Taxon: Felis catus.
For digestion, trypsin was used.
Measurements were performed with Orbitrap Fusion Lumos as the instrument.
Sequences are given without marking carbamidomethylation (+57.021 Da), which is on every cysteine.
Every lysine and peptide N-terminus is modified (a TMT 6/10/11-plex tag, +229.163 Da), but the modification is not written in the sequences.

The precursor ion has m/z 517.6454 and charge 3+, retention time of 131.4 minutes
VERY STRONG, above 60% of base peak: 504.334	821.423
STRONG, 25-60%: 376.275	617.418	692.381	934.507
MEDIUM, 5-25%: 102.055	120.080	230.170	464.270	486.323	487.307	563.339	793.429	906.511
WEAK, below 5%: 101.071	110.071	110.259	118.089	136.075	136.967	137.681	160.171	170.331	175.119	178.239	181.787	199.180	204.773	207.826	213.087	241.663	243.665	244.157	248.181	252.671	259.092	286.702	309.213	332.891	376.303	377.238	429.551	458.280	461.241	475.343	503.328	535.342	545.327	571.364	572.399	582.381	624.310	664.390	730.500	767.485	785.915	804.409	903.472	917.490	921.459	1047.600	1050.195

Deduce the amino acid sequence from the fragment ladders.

Neutral mass 1549.914 Da (precursor m/z 517.6454, 3+).

Start at 19.018 (water plus a proton) and follow the y series from the C-terminus:
y1 376.275: +357.257 = K(+229.16)
y2 504.334: +128.059 = Q
y3 617.418: +113.084 = L/I
y4 730.500: +113.082 = L/I
MH+ - last y ion: 820.42 = a stretch of undetermined residues

With a proton (1.007) as the starting point, the b ladder from the N-terminus reads:
b1 377.238: +376.231 = F with the terminal +229.16
b2 464.270: +87.032 = S
b3 563.339: +99.069 = V
b4 692.381: +129.042 = E
b5 821.423: +129.042 = E
b6 934.507: +113.084 = L/I
b7 1047.600: +113.093 = L/I
The gap from the last b ion to the whole peptide (MH+, less water) is 485.31, which corresponds to possibly K(+229.16) + Q (order not shown)

It matches FSVEEIIQK, which is 1549.912 Da by calculation. Caveat: nothing in these steps tells L from I.

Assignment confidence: 99%
Ion assignments: 101.071 (immonium Q), 102.055 (immonium E), 120.080 (immonium F), 230.170 (whole tag), 244.157 (y2-NH3^2), 252.671 (y2^2), 259.092 (int(EE)), 309.213 (y3^2), 376.275 (y1), 377.238 (b1), 464.270 (b2), 486.323 (y2-H2O), 487.307 (y2-NH3), 504.334 (y2), 535.342 (a3), 545.327 (b3-H2O), 563.339 (b3), 617.418 (y3), 664.390 (a4), 692.381 (b4), 730.500 (y4), 793.429 (a5), 821.423 (b5), 906.511 (a6), 934.507 (b6), 1047.600 (b7)